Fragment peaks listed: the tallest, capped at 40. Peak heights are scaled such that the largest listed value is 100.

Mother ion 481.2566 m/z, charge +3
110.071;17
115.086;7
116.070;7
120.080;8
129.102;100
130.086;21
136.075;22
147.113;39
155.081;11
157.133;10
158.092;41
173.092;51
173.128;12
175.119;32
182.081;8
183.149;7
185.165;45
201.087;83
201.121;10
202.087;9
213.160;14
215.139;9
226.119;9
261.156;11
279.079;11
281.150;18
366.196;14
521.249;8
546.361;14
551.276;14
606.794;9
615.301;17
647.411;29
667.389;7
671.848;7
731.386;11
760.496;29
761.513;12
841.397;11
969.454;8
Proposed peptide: VLQGERPMAAQNK (prob. 90%)
Precursor mass error: -1.9 ppm
Intensity explained: 35%
Bonds covered: 5 of 12
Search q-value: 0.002
Observed mass: 1440.748 Da
Peak identities: 147.11 y1; 261.16 y2; 551.28 y10++; 615.30 y11++; 671.85 y12++; 213.16 b2; 129.10 y1-H2O; 130.09 y1-NH3; 606.79 y11-NH3++; 185.17 a2

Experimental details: The sample: organism: human gut metagenome; material: feces (ex vivo cultured gut microbiota). Protease for the digest: trypsin. Instrument: Orbitrap Exploris 480; fragmentation: HCD.